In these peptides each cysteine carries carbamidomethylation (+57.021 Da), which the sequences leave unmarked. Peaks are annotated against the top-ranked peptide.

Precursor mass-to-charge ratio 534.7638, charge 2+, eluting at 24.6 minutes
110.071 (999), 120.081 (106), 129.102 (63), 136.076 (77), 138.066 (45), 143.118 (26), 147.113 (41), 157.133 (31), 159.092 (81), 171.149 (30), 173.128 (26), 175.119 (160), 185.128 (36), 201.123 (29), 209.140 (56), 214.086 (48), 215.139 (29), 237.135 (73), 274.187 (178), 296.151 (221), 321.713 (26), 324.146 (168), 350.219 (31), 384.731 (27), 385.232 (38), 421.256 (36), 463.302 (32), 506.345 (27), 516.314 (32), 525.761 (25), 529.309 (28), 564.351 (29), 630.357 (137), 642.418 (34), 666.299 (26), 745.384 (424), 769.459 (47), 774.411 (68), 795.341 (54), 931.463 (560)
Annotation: 175.119: y1 +R, 274.187: y2 +V, 516.314: y4 +IE, 630.357: y5 +N, 745.384: y6 +D, 931.463: y7 +W, 324.146: b2 +HW, 666.299: b5 +DNI, 795.341: b6 +E, 296.151: a2, 525.761: parent-H2O^2, 110.071: Imm-H, 159.092: Imm-W
Proposed sequence: HWDNIEVR
Confidence: 99%
Alternative assignments: none found
PTMs: none
Error: -1.7 ppm
Cleavages seen: 7 of 7
Neutral mass: 1067.513 Da
Order taken from the database: none

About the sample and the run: Protein digestion was performed with trypsin. Which instrument and fragmentation? Orbitrap Exploris 480 and HCD.